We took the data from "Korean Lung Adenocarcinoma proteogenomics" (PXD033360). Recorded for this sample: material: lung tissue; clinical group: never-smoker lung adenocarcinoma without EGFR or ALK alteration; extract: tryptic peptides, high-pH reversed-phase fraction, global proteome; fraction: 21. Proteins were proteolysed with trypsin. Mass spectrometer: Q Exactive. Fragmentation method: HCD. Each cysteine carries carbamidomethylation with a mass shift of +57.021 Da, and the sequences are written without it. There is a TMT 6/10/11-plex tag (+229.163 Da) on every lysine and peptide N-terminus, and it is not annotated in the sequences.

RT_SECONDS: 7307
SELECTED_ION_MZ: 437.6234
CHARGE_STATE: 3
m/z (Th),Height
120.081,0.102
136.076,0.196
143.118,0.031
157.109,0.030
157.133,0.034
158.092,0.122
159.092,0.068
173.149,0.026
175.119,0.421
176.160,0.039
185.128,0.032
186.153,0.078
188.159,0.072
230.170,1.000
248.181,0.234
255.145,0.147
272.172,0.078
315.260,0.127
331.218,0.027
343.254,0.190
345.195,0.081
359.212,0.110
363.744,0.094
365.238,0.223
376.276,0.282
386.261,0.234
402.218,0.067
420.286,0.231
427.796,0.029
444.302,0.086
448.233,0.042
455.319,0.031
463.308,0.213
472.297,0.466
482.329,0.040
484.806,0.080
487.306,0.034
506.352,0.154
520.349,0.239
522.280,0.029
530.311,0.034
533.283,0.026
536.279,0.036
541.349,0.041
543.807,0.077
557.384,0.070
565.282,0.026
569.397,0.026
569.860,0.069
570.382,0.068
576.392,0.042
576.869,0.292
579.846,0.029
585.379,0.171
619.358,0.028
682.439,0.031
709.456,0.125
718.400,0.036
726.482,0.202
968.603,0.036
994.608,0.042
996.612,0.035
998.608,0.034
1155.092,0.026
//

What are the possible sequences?
LEIPKPR [very strong, 99%]

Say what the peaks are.
cleaved tag at 230.170 | b(2) at 472.297 | y(1) at 175.119 | b(5) 2+ at 520.349 | y(5) 2+ at 420.286 | y(4) at 726.482 | b(1) at 343.254 | b(3) at 585.379 | y(2)-NH3 at 255.145 | a(1) at 315.260 | y(4)-NH3 at 709.456 | y(1)-NH3 at 158.092 | y(4) 2+ at 363.744 | a(2) at 444.302 | y(6) 2+ at 484.806 | y(2) at 272.172 | a(3) at 557.384 | y(6) at 968.603 | b(4) at 682.439 | y(1)-H2O at 157.109

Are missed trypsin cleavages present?
The peptide contains none.